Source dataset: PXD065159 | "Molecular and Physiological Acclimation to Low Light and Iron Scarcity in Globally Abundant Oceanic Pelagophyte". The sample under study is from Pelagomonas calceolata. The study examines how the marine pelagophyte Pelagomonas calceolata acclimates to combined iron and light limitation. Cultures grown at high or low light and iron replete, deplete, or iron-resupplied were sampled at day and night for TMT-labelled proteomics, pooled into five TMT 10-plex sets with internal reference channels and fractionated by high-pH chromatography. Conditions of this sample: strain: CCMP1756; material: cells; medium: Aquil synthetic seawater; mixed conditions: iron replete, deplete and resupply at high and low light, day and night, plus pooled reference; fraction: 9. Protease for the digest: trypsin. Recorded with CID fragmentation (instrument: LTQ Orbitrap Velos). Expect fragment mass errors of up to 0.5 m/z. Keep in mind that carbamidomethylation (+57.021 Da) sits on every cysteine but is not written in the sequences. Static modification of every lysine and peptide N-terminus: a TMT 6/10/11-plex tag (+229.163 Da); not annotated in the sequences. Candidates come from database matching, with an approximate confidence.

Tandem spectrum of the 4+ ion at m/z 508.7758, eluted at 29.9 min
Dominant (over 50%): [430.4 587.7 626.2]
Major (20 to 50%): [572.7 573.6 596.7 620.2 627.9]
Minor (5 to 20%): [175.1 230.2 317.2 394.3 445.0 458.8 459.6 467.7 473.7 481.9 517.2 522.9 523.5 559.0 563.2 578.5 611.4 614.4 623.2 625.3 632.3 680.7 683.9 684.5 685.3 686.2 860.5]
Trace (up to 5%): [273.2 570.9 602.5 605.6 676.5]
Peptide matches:
- AKEEQEARDAEAAR - 0.99
Modified residues: only the fixed ones
Formula: C78[13C]8H144N24[15N]2O30
Mass error: -0.5 ppm
Share of listed intensity explained: 51%
Bonds covered: 8 of 13
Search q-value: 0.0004
Observed mass: 2031.074 Da
Marked peaks: 175.1 -> y1, 273.2 -> a1, 317.2 -> y3, 394.3 -> b3++, 430.4 -> y8++, 458.8 -> b4++, 467.7 -> b8+++, 517.2 -> y5, 522.9 -> b5++, 559.0 -> y10++, 572.7 -> b11+++, 587.7 -> b6++, 620.2 -> b13+++, 632.3 -> y6